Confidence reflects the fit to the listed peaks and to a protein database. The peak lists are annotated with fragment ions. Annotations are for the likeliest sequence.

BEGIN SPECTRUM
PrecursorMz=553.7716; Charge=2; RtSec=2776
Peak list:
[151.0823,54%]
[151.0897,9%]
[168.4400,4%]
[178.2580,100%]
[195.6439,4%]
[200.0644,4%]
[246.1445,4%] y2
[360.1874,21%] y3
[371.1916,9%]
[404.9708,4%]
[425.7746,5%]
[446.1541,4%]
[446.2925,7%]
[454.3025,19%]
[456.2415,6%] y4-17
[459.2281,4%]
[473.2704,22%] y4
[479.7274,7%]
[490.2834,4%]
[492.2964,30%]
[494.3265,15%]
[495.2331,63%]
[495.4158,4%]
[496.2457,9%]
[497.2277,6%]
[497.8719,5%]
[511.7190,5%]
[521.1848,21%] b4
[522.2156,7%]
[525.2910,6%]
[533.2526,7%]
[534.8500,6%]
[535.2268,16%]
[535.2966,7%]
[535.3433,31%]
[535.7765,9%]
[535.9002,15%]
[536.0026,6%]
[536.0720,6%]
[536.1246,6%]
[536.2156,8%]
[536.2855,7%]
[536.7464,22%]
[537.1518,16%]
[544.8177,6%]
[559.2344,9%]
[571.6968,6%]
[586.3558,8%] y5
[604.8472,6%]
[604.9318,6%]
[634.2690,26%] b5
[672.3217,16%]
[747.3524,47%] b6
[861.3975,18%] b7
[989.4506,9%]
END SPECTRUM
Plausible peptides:
  EEDFILNNL (very strong, 99%)
Modifications: none
Calculated mass: 1105.5292 Da
Error: -0.5 ppm
Share of listed intensity explained: 22%
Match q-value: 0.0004
Protein match: DmX-like protein 1 (DMXL1, Q9Y485)
Residues: 834-842
Taxon: Homo sapiens
Measured neutral mass: 1105.529 Da

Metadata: Material from Homo sapiens was analysed. The sample: material: brain tumor tissue; clinical group: medulloblastoma; extract: HLA class I immunoprecipitation (W6/32). No protease digestion was performed before the peptides were measured. Tandem mass spectra were obtained on Orbitrap Fusion Lumos by means of CID fragmentation.